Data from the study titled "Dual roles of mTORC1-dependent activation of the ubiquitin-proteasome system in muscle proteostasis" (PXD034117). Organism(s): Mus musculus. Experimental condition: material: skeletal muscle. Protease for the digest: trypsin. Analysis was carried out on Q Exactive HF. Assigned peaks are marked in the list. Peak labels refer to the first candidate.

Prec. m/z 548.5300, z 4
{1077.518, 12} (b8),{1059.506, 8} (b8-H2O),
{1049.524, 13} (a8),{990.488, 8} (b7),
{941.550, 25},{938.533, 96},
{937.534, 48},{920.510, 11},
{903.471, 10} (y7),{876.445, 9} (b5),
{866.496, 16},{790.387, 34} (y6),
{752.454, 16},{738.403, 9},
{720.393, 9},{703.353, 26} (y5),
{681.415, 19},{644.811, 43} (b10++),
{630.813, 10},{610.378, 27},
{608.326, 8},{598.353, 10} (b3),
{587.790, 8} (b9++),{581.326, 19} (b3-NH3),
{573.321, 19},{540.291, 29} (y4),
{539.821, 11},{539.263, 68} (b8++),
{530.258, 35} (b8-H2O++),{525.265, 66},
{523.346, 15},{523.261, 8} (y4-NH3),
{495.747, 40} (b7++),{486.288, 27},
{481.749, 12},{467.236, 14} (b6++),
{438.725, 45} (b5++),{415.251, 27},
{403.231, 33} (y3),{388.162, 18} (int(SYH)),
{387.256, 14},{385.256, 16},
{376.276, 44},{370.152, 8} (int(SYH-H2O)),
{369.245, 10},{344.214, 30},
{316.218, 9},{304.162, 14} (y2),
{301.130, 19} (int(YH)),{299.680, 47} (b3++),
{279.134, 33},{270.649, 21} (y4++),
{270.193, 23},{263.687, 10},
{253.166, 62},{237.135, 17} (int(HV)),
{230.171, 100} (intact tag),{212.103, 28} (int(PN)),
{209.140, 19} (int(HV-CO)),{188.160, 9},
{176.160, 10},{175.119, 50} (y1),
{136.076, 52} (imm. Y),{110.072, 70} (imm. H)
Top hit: [TMT6plex]-RPDYDGGSPNLSYHVER
Confidence in the match: fairly confident
Modifications: a TMT 6/10/11-plex tag on the N-terminus; Formula: C92[13C]4H144N27[15N]O31; Calculated monoisotopic mass: 2190.0657 Da; Error: +11.5 ppm; Cleavages seen: 13 of 16; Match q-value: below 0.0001; Source protein: Titin (Ttn, A2ASS6); Precursor neutral mass: 2190.091 Da